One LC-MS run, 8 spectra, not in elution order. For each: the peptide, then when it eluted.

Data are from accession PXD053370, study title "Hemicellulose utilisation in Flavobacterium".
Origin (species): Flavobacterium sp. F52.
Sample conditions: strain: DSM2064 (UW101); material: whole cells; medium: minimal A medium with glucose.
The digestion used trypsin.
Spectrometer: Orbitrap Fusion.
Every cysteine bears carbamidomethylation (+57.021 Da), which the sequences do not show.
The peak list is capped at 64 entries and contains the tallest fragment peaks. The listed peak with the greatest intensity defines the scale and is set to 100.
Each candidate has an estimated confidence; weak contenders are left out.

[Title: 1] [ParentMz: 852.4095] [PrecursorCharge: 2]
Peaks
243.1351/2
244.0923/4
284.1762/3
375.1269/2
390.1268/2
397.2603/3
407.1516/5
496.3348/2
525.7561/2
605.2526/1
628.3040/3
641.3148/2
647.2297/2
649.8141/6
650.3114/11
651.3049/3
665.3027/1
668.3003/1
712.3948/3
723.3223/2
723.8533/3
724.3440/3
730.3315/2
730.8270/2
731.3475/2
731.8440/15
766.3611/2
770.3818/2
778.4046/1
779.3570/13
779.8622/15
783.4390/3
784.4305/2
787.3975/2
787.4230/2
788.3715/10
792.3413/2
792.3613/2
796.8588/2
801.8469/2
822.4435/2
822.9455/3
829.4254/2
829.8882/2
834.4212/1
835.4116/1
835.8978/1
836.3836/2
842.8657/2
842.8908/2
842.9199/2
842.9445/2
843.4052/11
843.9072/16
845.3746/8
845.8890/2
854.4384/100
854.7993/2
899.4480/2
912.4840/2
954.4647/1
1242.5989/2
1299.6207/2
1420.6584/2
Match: KEGFNSEEASEVIHK, 0.98
Assignments:
y2 284.1762
y3 397.2603
y6 712.3948
y7 783.4390
y8 912.4840
y11 1242.5989
y13²⁺ 723.8533
y14²⁺ 788.3715
b7 792.3613
b13 1420.6584
b14²⁺ 779.3570
y14-NH3²⁺ 779.8622
p-H2O²⁺ 843.4052
p-NH3²⁺ 843.9072
RT: 18.2 min

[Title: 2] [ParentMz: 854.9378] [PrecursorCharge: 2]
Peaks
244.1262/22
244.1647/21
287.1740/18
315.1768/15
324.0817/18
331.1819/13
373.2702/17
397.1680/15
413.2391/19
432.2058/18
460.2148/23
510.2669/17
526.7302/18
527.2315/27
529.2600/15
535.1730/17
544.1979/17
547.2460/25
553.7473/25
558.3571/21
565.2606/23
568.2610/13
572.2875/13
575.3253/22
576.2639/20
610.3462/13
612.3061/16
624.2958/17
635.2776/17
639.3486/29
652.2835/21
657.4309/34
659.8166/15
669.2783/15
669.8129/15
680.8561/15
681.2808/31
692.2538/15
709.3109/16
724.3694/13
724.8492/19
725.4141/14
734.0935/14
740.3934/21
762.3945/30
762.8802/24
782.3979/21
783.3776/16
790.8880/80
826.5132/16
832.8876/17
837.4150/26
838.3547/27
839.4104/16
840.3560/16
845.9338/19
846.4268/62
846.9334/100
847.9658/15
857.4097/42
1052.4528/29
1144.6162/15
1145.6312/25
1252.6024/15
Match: KGYSESGEVDVVSKPK, 0.99
Assignments:
y2 244.1647
y5 558.3571
y6 657.4309
y11 1144.6162
y13²⁺ 680.8561
y14²⁺ 762.3945
y15²⁺ 790.8880
b5 565.2606
b6 652.2835
b7 709.3109
b8 838.3547
b10 1052.4528
b10²⁺ 526.7302
b11²⁺ 576.2639
b3-H2O 331.1819
b5-H2O 547.2460
b6-NH3 635.2776
b9-H2O²⁺ 460.2148
b14-H2O²⁺ 724.3694
b14-NH3²⁺ 724.8492
a6 624.2958
p-H2O²⁺ 845.9338
p-NH3²⁺ 846.4268
int. VDVV 413.2391
p-NH3²⁺+i 846.9334
RT: 14.7 min

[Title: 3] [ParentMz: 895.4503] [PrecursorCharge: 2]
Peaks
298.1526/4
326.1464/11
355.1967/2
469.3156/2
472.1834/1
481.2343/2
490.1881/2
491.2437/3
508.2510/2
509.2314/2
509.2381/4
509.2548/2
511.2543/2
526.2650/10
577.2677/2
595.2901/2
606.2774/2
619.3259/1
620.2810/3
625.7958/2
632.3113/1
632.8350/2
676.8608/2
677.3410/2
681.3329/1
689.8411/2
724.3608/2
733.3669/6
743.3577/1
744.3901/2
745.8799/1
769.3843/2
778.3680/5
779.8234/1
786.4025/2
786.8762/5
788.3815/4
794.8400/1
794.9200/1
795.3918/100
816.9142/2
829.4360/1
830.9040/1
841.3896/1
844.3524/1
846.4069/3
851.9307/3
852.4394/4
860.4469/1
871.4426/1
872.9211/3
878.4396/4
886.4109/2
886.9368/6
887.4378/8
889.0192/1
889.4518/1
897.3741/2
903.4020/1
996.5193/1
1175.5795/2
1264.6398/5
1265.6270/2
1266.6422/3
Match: SLPNNPTAYVLESQEK, 0.99
Assignments:
y4 491.2437
y5 620.2810
y6 733.3669
y11 1264.6398
y11²⁺ 632.8350
y12²⁺ 689.8411
y15²⁺ 851.9307
b5 526.2650
b7 724.3608
b8 795.3918
y12-NH3²⁺ 681.3329
y14-NH3²⁺ 786.8762
b5-H2O 508.2510
b5-NH3 509.2381
b6-NH3 606.2774
b8-NH3 778.3680
p-NH3²⁺ 886.9368
int. PNN 326.1464
y15²⁺+i 852.4394
p-NH3²⁺+i 887.4378
RT: 33.2 min

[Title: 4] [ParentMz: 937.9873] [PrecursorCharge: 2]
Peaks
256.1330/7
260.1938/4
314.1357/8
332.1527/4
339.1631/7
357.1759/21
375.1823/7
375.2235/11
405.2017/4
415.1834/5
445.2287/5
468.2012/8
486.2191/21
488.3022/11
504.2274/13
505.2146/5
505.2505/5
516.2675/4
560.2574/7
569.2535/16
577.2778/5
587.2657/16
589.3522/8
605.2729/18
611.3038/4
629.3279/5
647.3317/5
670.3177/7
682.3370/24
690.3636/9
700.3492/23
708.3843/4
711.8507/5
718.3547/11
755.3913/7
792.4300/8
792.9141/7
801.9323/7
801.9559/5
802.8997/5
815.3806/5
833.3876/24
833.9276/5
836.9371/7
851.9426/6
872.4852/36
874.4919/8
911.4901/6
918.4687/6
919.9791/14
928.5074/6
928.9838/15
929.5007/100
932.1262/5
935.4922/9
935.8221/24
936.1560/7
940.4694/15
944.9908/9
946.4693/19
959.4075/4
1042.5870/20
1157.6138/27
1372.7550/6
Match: ATTTETLDLGPWTLDIK, 0.99
Assignments:
y2 260.1938
y3 375.2235
y4 488.3022
y5 589.3522
y7 872.4852
y8 929.5007
y9 1042.5870
y10 1157.6138
y15²⁺ 851.9426
b4 375.1823
b5 504.2274
b6 605.2729
b7 718.3547
b8 833.3876
b9 946.4693
y8-H2O 911.4901
y14-H2O²⁺ 792.4300
y14-NH3²⁺ 792.9141
b3-H2O 256.1330
b4-H2O 357.1759
b5-H2O 486.2191
b6-H2O 587.2657
b7-H2O 700.3492
b8-H2O 815.3806
a6 577.2778
a7 690.3636
a9 918.4687
p-H2O²⁺ 928.9838
int. TETL 445.2287
RT: 43.0 min

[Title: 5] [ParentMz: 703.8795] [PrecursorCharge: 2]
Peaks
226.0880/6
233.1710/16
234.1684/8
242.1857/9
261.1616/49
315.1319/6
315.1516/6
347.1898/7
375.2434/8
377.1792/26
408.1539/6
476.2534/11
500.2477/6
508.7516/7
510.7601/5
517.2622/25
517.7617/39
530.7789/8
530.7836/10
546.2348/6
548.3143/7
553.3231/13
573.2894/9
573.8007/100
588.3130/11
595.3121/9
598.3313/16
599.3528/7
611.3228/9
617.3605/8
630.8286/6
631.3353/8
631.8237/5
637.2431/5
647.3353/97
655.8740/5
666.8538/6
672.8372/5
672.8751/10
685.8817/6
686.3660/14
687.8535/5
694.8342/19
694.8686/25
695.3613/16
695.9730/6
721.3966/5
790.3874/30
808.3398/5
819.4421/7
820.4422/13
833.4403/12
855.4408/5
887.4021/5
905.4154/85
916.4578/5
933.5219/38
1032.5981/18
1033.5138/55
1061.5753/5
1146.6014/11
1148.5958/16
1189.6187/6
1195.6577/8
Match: IFLKDSEINEAK, 0.99
Assignments:
y3 347.1898
y7 790.3874
y8 905.4154
y9 1033.5138
y9²⁺ 517.2622
y10 1146.6014
y10²⁺ 573.8007
y11²⁺ 647.3353
b2 261.1616
b5 617.3605
b7 833.4403
b9²⁺ 530.7836
b10 1189.6187
b10²⁺ 595.3121
b11²⁺ 630.8286
y8-H2O 887.4021
y9-NH3²⁺ 508.7516
b5-H2O 599.3528
p-H2O²⁺ 694.8686
p-NH3²⁺ 695.3613
int. LK 242.1857
int. NEA 315.1319
b11²⁺+i 631.3353
RT: 22.0 min

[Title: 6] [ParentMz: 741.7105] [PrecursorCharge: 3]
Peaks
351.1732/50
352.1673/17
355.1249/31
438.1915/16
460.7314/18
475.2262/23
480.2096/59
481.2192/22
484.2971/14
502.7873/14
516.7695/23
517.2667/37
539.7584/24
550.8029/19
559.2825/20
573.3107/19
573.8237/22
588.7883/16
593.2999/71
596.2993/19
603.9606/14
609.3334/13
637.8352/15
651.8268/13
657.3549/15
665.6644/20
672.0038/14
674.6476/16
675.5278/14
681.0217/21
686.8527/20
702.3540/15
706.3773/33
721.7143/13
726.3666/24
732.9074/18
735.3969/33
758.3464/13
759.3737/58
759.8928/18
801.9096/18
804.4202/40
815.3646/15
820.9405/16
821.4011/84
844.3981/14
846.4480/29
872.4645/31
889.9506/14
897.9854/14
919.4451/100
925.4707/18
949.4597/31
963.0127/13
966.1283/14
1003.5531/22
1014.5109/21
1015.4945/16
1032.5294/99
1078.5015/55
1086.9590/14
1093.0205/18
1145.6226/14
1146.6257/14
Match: NSVKEVFDLIEQDIIEGM(+15.99)K, 0.99
Assignments:
y3 351.1732
y4 480.2096
y5 593.2999
y6 706.3773
y7 821.4011
y8 949.4597
y9 1078.5015
y9²⁺ 539.7584
y10²⁺ 596.2993
b6 657.3549
b7 804.4202
b8 919.4451
b9 1032.5294
b9²⁺ 516.7695
b10 1145.6226
b10²⁺ 573.3107
b11²⁺ 637.8352
b13²⁺ 759.3737
b15²⁺ 872.4645
b9-H2O 1014.5109
b9-NH3 1015.4945
b10+i 1146.6257
RT: 45.6 min

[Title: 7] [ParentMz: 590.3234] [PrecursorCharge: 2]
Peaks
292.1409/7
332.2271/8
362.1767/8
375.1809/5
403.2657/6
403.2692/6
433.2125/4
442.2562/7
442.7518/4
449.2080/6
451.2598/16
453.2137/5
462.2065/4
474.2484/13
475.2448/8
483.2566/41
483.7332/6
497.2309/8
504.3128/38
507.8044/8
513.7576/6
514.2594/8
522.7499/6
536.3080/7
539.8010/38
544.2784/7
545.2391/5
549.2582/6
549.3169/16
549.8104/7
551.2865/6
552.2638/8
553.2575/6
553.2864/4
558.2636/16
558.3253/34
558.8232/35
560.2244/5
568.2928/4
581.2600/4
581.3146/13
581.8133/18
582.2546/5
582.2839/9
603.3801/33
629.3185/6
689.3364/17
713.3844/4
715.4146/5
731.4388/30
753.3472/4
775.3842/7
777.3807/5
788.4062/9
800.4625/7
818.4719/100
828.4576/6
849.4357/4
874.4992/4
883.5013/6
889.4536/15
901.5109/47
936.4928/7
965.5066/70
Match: TLM(+15.99)SQVTAGKK, 0.99
Assignments:
y3 332.2271
y4 403.2657
y5 504.3128
y6 603.3801
y7 731.4388
y8 818.4719
y9 965.5066
y9²⁺ 483.2566
y10²⁺ 539.8010
b3 362.1767
b4 449.2080
b7 777.3807
y8-H2O 800.4625
y9-CH4SO 901.5109
y9-CH4SO²⁺ 451.2598
y9-H2O²⁺ 474.2484
b7-CH4SO 713.3844
p-CH4SO²⁺ 558.3253
p-H2O²⁺ 581.3146
p-NH3²⁺ 581.8133
p-CH4SO²⁺+i 558.8232
RT: 12.0 min

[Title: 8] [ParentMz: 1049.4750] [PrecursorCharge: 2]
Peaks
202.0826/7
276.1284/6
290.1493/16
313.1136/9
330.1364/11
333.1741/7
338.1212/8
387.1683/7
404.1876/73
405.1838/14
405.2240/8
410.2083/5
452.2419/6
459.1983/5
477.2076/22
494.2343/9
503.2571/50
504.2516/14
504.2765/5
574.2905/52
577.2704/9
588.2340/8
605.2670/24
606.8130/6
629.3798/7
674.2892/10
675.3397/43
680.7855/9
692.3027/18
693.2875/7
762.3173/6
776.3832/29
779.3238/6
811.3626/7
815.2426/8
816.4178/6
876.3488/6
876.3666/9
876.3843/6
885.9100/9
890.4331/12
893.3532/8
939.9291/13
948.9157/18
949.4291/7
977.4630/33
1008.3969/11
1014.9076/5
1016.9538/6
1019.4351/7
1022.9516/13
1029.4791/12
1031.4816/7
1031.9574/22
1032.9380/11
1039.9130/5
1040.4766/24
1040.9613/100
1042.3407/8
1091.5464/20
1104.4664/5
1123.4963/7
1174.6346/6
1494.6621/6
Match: SNQFQSSNDLSNTTAVNDR, 0.99
Assignments:
y2 290.1493
y3 404.1876
y4 503.2571
y5 574.2905
y6 675.3397
y7 776.3832
y8 890.4331
y9 977.4630
y15²⁺ 811.3626
b2 202.0826
b3 330.1364
b4 477.2076
b5 605.2670
b6 692.3027
b7 779.3238
b9 1008.3969
y3-NH3 387.1683
y16-NH3²⁺ 876.3843
y17-H2O²⁺ 939.9291
b3-NH3 313.1136
b4-H2O 459.1983
b5-NH3 588.2340
b6-H2O 674.2892
b7-NH3 762.3173
b8-NH3 876.3488
b10-NH3 1104.4664
a5 577.2704
p-H2O²⁺ 1040.4766
p-NH3²⁺ 1040.9613
RT: 20.5 min